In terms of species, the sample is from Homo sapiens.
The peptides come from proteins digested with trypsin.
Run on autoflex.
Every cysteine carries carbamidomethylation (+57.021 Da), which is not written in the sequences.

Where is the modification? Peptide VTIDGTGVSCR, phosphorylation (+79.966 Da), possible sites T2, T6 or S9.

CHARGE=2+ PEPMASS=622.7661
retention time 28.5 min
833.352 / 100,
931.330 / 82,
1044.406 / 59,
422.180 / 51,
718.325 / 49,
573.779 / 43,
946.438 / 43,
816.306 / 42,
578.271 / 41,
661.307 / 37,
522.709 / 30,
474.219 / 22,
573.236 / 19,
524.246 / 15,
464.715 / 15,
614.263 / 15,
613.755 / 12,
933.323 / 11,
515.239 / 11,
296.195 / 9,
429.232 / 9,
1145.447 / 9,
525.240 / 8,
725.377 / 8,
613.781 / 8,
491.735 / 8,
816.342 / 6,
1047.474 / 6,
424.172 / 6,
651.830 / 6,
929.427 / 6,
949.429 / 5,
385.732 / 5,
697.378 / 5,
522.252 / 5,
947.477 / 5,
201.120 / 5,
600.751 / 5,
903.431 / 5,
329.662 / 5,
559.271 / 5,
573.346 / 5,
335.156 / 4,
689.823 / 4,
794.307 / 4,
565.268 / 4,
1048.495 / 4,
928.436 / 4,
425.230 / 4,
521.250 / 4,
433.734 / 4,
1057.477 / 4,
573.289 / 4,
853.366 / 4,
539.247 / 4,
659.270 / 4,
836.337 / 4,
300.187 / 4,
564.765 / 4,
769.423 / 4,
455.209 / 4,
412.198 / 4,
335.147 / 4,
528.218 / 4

Site = T6; peptide = VTIDGT[+79.9663]GVSCR. With the modification on T6 there is a fit to y3 at 422.180, y4 at 521.250 and y5 at 578.271; with it on S9 there is not. A fit to y7 at 816.306, y8 at 931.330 and y9 at 1044.406 is obtained with T6 and not with T2.

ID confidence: 0.99
Marked peaks: 201.12: b2 | 296.20: b3-18 | 335.15: y2 | 422.18: y3 | 429.23: b4 | 521.25: y4 | 522.71: y9(2+) | 524.25: y10-98(2+) | 573.24: y10(2+) | 573.78: parent-98(2+) | 578.27: y5 | 613.76: parent-18(2+) | 614.26: parent-17(2+) | 661.31: y6-98 | 718.33: y7-98 | 725.38: b8-98 | 816.31: y7 | 833.35: y8-98 | 931.33: y8 | 946.44: y9-98 | 1044.41: y9 | 1047.47: y10-98 | 1145.45: y10